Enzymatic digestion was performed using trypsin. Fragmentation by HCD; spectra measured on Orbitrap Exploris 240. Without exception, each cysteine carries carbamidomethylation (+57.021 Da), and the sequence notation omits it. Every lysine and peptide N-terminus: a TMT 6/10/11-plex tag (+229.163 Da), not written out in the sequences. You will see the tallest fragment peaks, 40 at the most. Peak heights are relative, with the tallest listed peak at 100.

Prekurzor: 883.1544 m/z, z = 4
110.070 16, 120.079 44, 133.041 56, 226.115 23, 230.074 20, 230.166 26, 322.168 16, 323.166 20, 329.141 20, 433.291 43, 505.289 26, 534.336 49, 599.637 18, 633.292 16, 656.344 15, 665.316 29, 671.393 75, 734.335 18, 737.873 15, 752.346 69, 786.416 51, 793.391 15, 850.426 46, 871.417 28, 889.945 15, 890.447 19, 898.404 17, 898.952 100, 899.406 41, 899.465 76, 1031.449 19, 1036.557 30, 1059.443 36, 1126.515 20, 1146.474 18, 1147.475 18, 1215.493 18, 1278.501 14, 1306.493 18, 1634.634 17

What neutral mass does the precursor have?
That works out to 3528.588 Da: (m/z − 1.00728) × 4.

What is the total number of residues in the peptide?
25 residues long.

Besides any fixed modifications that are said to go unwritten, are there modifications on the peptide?
No modifications to list.

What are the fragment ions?
y2 +GK 433.291
y3 +T 534.336
y4 +H 671.393
y5 +D 786.416
y7 +HL 1036.557
y9^2 +FQ 656.344
y10^2 +Y 737.873
y12^2 +PQ 850.426
y13^2 +P 898.952
y13^3 599.637
b2 +FQ 505.289
b3 +C 665.316
b4 +S 752.346
b5 +F 899.406
b6 +C 1059.443
b7 +S 1146.474
b8 +C 1306.493
b11 +VND 1634.634
y11-NH3^2 793.391
y13-H2O^2 889.945
y13-NH3^2 890.447
b4-H2O 734.335
a5 871.417
a6 1031.449
a8 1278.501
internal-PQ 226.115
internal-ND 230.074
internal-PPQ 323.166
internal-VND 329.141
internal-PPQYF 633.292
imm H 110.070
imm F 120.079
imm C(cam) 133.041
intact tag 230.166
b7+i 1147.475

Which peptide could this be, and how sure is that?
FQCSFCSCVNDVPPQYFQHLDHTGK, probability 99%

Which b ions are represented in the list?
b2, b3, b4, b5, b6, b7, b8 and b11.